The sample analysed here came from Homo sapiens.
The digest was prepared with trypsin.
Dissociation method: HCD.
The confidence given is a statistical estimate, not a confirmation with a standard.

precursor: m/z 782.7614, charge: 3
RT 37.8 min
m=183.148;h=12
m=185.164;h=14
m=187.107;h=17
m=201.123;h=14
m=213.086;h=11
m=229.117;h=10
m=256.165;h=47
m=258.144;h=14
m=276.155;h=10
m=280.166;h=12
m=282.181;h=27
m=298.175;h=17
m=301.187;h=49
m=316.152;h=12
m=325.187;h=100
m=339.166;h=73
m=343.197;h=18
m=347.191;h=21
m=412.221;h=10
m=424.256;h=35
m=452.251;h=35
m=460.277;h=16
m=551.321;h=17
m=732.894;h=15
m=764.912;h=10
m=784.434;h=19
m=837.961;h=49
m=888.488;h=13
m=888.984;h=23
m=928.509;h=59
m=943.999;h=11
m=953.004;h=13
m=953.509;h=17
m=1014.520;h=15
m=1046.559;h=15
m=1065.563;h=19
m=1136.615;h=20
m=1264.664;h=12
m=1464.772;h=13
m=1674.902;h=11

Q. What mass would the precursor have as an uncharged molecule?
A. It is 2345.262 Da, since (m/z − 1.00728) × 3 gives that value.

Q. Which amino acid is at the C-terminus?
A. K, that is, lysine.

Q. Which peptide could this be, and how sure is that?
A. (carb)-VLSVETPLSIQAHPNKELAEK, 99%

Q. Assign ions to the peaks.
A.
187.11  int SV
201.12  int LS
229.12  int VE
256.17  b2
258.14  y2-H2O
276.16  y2
280.17  int PLS-H2O
298.18  int PLS
316.15  int SVE
325.19  b3-H2O
343.20  b3
347.19  y3
424.26  b4-H2O
460.28  y4
732.89  y13++
837.96  y15++
888.49  y16++
888.98  y16++ M+1
928.51  y8
944.00  b17++
953.00  y17++
953.51  y17++ M+1
1065.56  y9
1136.62  y10
1264.66  y11
1464.77  y13
1674.90  y15

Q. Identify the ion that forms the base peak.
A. The peak at m/z 325.187 is the ion b3-H2O, which here means the first 3 residues (VLS), charge 1+ after loss of water.